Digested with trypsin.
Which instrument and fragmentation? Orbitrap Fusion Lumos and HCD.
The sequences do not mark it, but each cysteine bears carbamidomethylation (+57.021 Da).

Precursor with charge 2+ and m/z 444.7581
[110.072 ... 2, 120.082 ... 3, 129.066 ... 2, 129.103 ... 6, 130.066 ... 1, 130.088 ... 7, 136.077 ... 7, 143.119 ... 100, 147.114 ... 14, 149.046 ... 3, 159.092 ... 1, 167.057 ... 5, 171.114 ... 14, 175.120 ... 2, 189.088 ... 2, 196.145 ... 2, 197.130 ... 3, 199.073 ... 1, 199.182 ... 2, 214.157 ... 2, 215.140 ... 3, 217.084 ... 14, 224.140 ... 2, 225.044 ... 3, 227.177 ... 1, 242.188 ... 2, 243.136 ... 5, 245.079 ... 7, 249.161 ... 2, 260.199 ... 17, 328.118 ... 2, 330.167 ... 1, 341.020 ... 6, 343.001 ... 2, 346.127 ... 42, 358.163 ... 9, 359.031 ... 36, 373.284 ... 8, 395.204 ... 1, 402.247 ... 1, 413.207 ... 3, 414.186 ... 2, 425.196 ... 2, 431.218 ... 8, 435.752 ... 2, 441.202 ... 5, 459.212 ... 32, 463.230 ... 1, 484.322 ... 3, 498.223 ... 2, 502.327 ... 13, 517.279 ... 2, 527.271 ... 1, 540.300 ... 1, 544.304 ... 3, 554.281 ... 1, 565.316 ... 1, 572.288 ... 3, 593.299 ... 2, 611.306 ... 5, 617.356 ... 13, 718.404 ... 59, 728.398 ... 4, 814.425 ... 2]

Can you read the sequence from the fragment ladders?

Converting the precursor at m/z 444.7581 (2+) to neutral mass gives 887.502 Da.

y ions read from the C-terminal end; the starting point is water plus a proton (19.018):
y1 147.114: +128.096 = K
y2 260.199: +113.085 = L/I
y3 373.284: +113.085 = L/I
y4 502.327: +129.043 = E
y5 617.356: +115.029 = D
y6 718.404: +101.048 = T
Last y ion to whole peptide (MH+): 170.10 = tentatively A + V, or G + L/I, order unknown

So far the sequence reads {170.10}TDELLK, with masses in place of the unread parts. Any L could be I.

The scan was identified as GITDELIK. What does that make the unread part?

170.10 = GI (calculated 170.106)
Whole peptide: calculated 887.496 Da, measured 887.502.

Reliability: 99%
Annotated peaks: 129.103 [y1-H2O], 130.088 [y1-NH3], 143.119 [a2], 147.114 [y1], 171.114 [b2], 189.088 [internal TD-CO], 197.130 [internal IT-H2O], 199.073 [internal TD-H2O], 199.182 [internal LI-CO], 215.140 [internal IT], 217.084 [internal TD], 227.177 [internal LI], 242.188 [y2-H2O], 243.136 [internal EL], 245.079 [internal DE], 260.199 [y2], 328.118 [internal TDE-H2O], 330.167 [internal ITD], 346.127 [internal TDE], 358.163 [internal DEL], 373.284 [y3], 435.752 [parent-H2O++], 459.212 [internal ITDE], 484.322 [y4-H2O], 498.223 [b5-H2O], 502.327 [y4], 611.306 [b6-H2O], 617.356 [y5], 718.404 [y6]